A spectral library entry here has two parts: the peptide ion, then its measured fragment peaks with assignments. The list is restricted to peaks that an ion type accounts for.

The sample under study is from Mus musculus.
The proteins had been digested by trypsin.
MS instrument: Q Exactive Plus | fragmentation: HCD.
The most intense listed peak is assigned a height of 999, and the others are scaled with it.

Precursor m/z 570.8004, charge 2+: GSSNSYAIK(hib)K
117.0664, 146 <a2>
127.0503, 54 <b2-H2O>
129.1025, 191 <y1-H2O>
130.0866, 193 <y1-NH3>
136.0760, 224 <imm. Y>
145.0608, 223 <b2>
147.1132, 369 <y1>
174.0872, 59 <internal-SN-CO>
184.0722, 55 <internal-SN-H2O>
202.0830, 265 <internal-SN>
214.0831, 197 <b3-H2O>
223.1084, 42 <internal-SY-CO>
235.1082, 49 <internal-YA>
251.1034, 42 <internal-SY>
322.1411, 112 <internal-SYA>
328.1260, 48 <b4-H2O>
328.2236, 120 <internal-IK(hib)>
343.2322, 147 <y2-H2O>
361.2455, 999 <y2>
399.2598, 80 <internal-AIK(hib)>
415.1572, 54 <b5-H2O>
436.1873, 40 <internal-NSYA>
446.2553, 67 <y7-H2O^2>
474.3305, 329 <y3>
489.7674, 61 <y8-H2O^2>
545.3666, 550 <y4>
708.4331, 343 <y5>
795.4637, 354 <y6>
892.4847, 131 <y7-NH3>
909.5121, 117 <y7>
979.5095, 91 <y8-NH3>
996.5427, 69 <y8>
Posterior probability: 90%

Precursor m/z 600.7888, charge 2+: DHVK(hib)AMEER
102.0551, 17 <imm. E>
110.0716, 126 <imm. H>
158.0923, 24 <y1-NH3>
175.1193, 167 <y1>
209.1398, 42 <internal-HV-CO>
225.0990, 190 <a2>
235.0833, 112 <b2-H2O>
237.1345, 43 <internal-HV>
253.0936, 999 <b2>
304.1615, 176 <y2>
314.2079, 21 <internal-VK(hib)>
334.1516, 43 <b3-H2O>
352.1627, 236 <b3>
385.2472, 36 <internal-VK(hib)A>
417.2193, 21 <internal-K(hib)AM>
433.2028, 29 <y3>
538.2988, 25 <a4>
543.2785, 92 <y8^2>
564.2462, 81 <y4>
566.2975, 53 <b4>
591.7889, 35 <p-H2O^2>
592.2896, 42 <p-H2O^2 13C>
635.2845, 271 <y5>
637.3320, 25 <b5>
831.4069, 22 <y6-H2O>
832.3868, 22 <y6-NH3>
849.4158, 634 <y6>
930.4688, 30 <y7-H2O>
931.4568, 20 <y7-NH3>
948.4846, 510 <y7>
Posterior probability: 90%